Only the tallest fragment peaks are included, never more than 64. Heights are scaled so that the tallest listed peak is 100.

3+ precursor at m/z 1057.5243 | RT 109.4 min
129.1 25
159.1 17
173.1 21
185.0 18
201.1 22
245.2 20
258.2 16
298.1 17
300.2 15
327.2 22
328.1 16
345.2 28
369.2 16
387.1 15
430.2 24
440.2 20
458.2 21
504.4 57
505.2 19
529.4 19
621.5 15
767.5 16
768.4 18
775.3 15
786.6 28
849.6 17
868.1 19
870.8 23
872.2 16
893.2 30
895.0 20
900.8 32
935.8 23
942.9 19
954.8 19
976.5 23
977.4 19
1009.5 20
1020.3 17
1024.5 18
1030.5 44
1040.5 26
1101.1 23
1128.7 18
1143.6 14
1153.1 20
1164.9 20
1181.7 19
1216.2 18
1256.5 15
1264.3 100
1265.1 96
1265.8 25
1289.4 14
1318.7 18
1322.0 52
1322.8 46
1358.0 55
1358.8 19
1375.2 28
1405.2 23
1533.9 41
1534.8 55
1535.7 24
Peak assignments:
- b3+, 258.2
- b4-H2O+, 327.2
- b4+, 345.2
- b5-H2O+, 440.2
- b5+, 458.2
- y4+, 504.4
- y4+ iso1, 505.2
- b6+, 529.4
- y14++, 767.5
- y7+, 775.3
- b16++, 868.1
- y17++, 954.8
- y9+, 1009.5
- y22++, 1264.3
- y23++, 1322.0
- y14+, 1533.9
Best candidate: AADSLADPTEYENLFPGLKEAYAAEPFLK - very likely, 90%
Calculated mass: 3169.5496 Da; Precursor mass error: +0.5 ppm; Bonds covered: 11 of 28; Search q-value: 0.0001; Neutral mass: 3169.551 Da; Order taken from the database: A1-D3, P8-E12, N13-F15, G17-E20, A21-Y22, A23-E25, P26-K29

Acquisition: Species of origin: Xenopus laevis. Experimental condition: material: egg extract; extract: biotinylated H3.3 N-terminal tail peptide pull-down, streptavidin beads. Protease: trypsin. Fragmentation was carried out by HCD, with Orbitrap Fusion as the instrument. Low-resolution MS/MS; allow 0.5 m/z on fragment masses.